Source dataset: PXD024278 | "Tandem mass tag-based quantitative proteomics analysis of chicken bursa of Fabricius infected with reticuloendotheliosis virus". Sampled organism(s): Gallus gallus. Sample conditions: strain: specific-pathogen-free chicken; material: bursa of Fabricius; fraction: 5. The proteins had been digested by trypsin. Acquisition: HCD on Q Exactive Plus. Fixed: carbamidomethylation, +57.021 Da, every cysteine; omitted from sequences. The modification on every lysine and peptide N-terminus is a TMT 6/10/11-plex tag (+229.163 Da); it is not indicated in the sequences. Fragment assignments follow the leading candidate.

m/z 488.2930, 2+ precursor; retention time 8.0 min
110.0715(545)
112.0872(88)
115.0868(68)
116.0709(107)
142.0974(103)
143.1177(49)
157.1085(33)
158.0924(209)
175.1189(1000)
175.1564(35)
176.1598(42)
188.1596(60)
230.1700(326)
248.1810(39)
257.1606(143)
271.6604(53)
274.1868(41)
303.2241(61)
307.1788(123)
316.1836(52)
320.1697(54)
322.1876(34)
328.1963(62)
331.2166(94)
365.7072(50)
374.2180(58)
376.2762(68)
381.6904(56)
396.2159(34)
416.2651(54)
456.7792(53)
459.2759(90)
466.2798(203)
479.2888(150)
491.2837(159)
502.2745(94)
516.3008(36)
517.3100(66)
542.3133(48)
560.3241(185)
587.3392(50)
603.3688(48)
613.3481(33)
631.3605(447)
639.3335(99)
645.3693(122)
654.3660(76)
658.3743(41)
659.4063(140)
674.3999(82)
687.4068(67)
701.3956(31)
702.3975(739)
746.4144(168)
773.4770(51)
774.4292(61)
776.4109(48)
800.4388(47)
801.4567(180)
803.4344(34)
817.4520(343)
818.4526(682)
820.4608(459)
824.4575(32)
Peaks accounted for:
R-NH3 immonium	112.09
y1-H2O	157.11
y1-NH3	158.09
y1	175.12
intact tag	230.17
y2-NH3	257.16
y2	274.19
a1	303.22
y3-NH3	328.20
b1	331.22
y4	416.27
b2	459.28
prec-H2O++	479.29
y5	517.31
b3-H2O	542.31
b3	560.32
a4	603.37
b4-H2O	613.35
b4	631.36
y6	645.37
a5	674.40
b5	702.40
Leading candidate: TQTAAVR
Confidence: 99%
Modified residues: only the fixed ones; Elemental formula: C38[13C]4H75N12[15N]O13; Calculated mass: 974.5712 Da; Precursor mass error: +0.3 ppm; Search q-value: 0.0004; Protein: Flotillin (FLOT2, A0A8V1AMJ3); Precursor neutral mass: 974.571 Da